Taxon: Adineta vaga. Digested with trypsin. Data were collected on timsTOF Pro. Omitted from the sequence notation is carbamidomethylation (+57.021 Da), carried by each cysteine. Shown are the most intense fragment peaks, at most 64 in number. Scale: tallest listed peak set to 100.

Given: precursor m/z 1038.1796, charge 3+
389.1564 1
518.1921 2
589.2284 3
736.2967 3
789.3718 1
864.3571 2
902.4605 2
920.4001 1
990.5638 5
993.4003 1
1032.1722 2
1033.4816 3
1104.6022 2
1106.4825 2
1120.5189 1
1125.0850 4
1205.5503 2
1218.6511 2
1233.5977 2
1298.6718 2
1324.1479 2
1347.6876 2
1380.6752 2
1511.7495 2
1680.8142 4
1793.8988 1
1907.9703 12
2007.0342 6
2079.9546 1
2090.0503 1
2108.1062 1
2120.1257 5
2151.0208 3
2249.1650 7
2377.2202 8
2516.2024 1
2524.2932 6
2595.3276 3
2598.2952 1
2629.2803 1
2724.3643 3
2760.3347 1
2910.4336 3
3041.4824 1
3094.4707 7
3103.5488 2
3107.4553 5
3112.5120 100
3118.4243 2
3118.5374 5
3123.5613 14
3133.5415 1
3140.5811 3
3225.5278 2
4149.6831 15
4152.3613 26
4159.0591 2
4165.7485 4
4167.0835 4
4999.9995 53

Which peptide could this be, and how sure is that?
1. AMGEEAFQEIVPWLMEHLVLESSPVDR (0.99)

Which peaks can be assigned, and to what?
789.37 is y7 | 902.46 is y8 | 1511.75 is y13 | 1907.97 is y16 | 2007.03 is y17 | 2120.13 is y18 | 2249.17 is y19 | 1125.09 is y19++ | 2377.22 is y20 | 2524.29 is y21 | 2595.33 is y22 | 2724.36 is y23 | 2910.43 is y25 | 3041.48 is y26 | 518.19 is b5 | 589.23 is b6 | 736.30 is b7 | 864.36 is b8 | 993.40 is b9 | 1106.48 is b10 | 1205.55 is b11 | 1793.90 is y15-NH3 | 1032.17 is prec-H2O+++ | 3112.51 is prec

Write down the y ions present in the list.
y7, y8, y13, y16, y17, y18, y19, y20, y21, y22, y23, y25 and y26.

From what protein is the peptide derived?
TOG domain-containing protein (EDS130_LOCUS29395, A0A815BYP1, Adineta ricciae), residues 1667 to 1693 (other genes whose proteins hold it: 9).

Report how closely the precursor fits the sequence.
Theoretical m/z 1038.1755; mass error +4.0 ppm.

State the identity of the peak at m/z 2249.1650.
m/z 2249.1650 is y19: the last 19 residues (EIVPWLMEHLVLESSPVDR), charge 1+.